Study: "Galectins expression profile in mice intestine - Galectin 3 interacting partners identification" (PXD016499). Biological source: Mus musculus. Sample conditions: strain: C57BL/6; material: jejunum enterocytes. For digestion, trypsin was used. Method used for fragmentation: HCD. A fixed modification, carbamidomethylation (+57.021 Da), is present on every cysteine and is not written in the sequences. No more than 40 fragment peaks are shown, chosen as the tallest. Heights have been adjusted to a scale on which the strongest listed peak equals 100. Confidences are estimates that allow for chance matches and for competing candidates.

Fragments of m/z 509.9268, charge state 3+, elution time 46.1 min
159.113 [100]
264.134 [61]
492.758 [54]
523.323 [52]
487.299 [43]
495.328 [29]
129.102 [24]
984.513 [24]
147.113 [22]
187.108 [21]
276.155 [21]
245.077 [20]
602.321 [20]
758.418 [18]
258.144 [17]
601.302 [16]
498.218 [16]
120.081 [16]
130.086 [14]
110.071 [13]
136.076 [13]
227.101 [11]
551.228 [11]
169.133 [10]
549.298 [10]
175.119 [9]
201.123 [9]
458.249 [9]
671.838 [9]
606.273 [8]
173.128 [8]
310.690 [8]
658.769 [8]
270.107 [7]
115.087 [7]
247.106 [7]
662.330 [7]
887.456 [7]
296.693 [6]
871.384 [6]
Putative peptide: SVEDLPEGVDPSRK
Probability: 99%
Mods: none
Share of listed intensity explained: 53%
Bond coverage: 8 of 13
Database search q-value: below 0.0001
Observed mass: 1526.759 Da
Residues the ladder does not order: S1-V2, E3-D4, G8-V9, P11-R13
Assignments:
129.102 → y1-18
130.086 → y1-17
147.113 → y1
159.113 → a2
187.108 → b2
227.101 → internal PE
245.077 → internal ED
487.299 → y4
492.758 → y9^2+
498.218 → internal PEGVD
549.298 → y10^2+
602.321 → y5
662.330 → y12-18^2+
758.418 → y7
887.456 → y8
984.513 → y9